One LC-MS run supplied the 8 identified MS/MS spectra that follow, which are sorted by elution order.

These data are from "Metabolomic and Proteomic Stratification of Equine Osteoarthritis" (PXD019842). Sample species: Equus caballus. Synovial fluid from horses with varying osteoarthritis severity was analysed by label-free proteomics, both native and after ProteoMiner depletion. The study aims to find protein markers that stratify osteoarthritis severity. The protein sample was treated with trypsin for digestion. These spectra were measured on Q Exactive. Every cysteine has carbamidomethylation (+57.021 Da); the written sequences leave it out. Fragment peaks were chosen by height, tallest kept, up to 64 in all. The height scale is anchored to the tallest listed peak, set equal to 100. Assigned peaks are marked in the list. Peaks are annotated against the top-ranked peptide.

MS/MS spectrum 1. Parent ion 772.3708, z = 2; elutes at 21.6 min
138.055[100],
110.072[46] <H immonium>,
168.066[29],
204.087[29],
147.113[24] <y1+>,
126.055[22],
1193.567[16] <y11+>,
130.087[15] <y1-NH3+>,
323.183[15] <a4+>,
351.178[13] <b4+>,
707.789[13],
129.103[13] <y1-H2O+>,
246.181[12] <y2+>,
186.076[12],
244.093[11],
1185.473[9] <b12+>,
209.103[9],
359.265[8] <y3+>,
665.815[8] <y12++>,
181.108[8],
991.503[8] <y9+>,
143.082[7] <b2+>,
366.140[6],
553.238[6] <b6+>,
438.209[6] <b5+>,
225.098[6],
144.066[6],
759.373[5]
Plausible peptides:
#1 AAAHSDSSSQQDLVK, 99%
Protein: Fatty acid synthase (FASN, F7DDN1)
Neutral mass: 1542.727 Da
Stretches of unproven order: S7-D12

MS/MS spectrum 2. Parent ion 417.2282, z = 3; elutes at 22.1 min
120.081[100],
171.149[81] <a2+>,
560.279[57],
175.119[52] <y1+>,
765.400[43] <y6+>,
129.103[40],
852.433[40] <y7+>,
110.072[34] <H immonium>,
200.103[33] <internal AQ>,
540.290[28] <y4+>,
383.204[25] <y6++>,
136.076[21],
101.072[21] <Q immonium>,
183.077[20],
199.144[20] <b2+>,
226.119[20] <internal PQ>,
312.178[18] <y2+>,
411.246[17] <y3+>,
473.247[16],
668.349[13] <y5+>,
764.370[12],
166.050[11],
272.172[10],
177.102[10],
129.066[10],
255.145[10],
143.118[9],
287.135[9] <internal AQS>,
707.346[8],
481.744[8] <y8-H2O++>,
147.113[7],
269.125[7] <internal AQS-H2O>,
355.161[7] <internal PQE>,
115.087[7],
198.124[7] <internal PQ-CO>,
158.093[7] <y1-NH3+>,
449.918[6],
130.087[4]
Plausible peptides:
#1 VVAQSPQEVHR, 99%
Protein: Ubiquitin-like modifier-activating enzyme 7 (UBA7, F7CFS8)
Neutral mass: 1248.663 Da
Stretches of unproven order: A3-Q4
Further peaks fit a co-eluting peptide: AGFSSNPR (2+), giving 129.066: b2+, 272.172: y2+, 473.247: y4+, 560.279: y5+, 707.346: y6+, 764.370: y7+

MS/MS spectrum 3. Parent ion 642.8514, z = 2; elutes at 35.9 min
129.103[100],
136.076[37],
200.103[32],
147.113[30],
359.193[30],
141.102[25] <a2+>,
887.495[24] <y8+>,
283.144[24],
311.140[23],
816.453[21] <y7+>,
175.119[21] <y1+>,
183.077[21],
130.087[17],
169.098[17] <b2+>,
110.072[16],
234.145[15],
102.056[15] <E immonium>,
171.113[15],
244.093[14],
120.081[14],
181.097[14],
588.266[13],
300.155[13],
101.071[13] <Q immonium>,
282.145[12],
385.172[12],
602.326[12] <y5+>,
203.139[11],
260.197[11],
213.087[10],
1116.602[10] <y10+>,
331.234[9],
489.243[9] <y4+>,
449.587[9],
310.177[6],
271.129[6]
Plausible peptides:
#1 APTQATLIEANR, 95%
Protein: Formin like 1 (FMNL1, A0A9L0RDW2)
Neutral mass: 1283.688 Da
Stretches of unproven order: A1-P2, T3-Q4, T6-L7, E9-N11

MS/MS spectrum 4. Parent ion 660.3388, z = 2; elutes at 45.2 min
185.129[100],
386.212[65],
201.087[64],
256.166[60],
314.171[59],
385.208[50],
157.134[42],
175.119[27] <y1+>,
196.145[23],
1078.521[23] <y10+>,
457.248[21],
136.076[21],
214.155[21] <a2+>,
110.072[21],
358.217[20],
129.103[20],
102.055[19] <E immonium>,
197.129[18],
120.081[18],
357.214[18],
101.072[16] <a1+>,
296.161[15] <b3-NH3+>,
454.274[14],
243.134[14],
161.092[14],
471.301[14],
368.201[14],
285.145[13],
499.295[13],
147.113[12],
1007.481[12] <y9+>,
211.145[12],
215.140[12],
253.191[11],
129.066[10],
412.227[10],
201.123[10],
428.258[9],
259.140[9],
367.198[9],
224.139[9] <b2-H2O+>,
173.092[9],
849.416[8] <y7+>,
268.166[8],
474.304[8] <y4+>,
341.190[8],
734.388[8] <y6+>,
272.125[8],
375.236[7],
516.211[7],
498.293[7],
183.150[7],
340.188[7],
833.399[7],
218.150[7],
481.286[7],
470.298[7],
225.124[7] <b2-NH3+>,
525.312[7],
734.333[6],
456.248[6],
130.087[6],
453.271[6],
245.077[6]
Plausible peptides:
#1 QLAGTDMEISVR, 90%
Protein: Calpain-1 catalytic subunit (CAPN1, A0A9L0T9Z7)
Neutral mass: 1318.663 Da
Stretches of unproven order: Q1-L2, G4-T5, M7-E8, I9-V11

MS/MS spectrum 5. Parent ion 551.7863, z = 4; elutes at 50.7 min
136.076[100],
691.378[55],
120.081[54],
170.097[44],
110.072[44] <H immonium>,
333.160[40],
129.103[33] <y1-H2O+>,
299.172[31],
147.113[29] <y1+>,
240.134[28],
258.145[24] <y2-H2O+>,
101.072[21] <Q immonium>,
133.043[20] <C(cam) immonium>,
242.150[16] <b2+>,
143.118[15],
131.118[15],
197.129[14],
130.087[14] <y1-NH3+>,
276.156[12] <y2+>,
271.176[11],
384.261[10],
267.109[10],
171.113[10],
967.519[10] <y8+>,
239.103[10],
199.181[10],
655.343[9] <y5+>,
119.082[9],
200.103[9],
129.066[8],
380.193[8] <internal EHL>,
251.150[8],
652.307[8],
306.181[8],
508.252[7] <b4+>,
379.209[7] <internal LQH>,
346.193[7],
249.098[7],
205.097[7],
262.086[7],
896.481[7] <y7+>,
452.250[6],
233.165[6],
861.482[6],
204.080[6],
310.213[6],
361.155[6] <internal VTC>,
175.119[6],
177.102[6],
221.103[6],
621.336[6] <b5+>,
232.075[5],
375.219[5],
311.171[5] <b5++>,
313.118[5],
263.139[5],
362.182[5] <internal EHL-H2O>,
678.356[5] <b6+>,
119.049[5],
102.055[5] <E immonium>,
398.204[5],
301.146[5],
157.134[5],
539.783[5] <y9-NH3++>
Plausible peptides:
#1 LQEHLGVTCAQALQHLEEK, 99%
Protein: Uncharacterized protein (A0A3Q2GVX6)
Neutral mass: 2203.116 Da
Stretches of unproven order: L1-Q2, E3-H4, V7-Q11, L13-Q14, H15-E17

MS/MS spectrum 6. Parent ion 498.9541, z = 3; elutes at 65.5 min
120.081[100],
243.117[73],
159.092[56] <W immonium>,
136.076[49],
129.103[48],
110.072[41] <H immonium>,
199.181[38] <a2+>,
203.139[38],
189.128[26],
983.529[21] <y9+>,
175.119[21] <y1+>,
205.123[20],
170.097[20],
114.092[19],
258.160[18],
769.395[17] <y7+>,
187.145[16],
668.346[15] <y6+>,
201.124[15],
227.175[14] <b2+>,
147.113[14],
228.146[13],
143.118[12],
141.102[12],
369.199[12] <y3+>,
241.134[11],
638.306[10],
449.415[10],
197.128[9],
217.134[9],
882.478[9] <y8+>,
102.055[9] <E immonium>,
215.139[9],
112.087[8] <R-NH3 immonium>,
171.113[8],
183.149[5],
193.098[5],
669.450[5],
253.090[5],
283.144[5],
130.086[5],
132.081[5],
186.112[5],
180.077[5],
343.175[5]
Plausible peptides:
#1 ILWVTLTGIEGHR, 99%
Protein: Hexokinase-3 (HK3, F6Z3G9)
Neutral mass: 1493.840 Da
Stretches of unproven order: W3-V4, G8-E10, G11-H12

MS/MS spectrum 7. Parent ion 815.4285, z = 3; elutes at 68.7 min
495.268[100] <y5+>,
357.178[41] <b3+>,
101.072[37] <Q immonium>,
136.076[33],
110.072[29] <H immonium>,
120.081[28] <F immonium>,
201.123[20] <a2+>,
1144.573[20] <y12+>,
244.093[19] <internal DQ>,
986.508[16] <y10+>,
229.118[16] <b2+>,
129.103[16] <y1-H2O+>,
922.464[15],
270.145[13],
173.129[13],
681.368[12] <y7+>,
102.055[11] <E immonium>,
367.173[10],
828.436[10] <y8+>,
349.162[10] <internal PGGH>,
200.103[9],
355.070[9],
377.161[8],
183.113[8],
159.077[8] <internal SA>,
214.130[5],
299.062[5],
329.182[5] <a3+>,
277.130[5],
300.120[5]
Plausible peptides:
#1 LDQLSTVLTESISAGTFSVPGGHK, 90%
Protein: Guanylate binding protein family member 6 (GBP6, A0A3Q2LTG3)
Neutral mass: 2443.264 Da
Stretches of unproven order: L1-D2, L4-I12, S13-A14, G15-T16, S18-V19, P20-K24

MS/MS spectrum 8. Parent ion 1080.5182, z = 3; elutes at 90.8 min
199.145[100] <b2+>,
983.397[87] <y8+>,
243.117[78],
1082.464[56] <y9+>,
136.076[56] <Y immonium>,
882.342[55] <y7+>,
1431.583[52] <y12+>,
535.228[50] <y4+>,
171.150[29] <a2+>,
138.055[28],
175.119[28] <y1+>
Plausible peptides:
#1 VVITEIDPINALQAAMEGYEVTTMDEACR, 90%
Neutral mass: 3238.533 Da
Stretches of unproven order: I3-E17, G18-E20, T23-D25, E26-C28